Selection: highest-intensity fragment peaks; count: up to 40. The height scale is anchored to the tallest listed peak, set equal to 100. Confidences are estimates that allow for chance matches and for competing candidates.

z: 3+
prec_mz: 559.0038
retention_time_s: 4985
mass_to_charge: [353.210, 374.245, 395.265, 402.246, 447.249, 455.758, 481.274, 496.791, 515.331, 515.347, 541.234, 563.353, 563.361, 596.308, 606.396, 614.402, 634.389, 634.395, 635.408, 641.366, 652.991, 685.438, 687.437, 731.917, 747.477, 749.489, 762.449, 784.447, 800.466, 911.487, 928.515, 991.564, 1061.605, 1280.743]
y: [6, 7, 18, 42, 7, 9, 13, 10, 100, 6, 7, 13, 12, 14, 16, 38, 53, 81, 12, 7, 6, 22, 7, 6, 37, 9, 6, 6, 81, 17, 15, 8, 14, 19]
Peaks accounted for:
mz,ion
395.265,b4
402.246,y3
455.758,y8-H2O++
515.331,y4
563.353,b6
596.308,int. PAALQD
606.396,a7
614.402,y5
634.395,b7
685.438,y6
747.477,b8
800.466,y7
911.487,y8-NH3
928.515,y8
1061.605,b11
1280.743,y12
Sequence: LPLAPAALQDAVLVQR
Estimated probability: 99%
Runners-up: nothing close
Modified residues: none
Share of listed intensity explained: 74%
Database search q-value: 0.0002
Stretches of unproven order: L1-A4, P5-A6, V14-R16

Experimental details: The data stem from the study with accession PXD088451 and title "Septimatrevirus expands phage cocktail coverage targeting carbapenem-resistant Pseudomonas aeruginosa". Proteins extracted in SDT buffer at 95°C, FASP digestion with trypsin, peptides extracted with formic acid/acetonitrile into PEG-preloaded vials; nanoLC (RSLC, 2-column, 108 min) DDA on timsTOF HT. The digesting enzyme was trypsin. Mass spectrometer: timsTOF HT.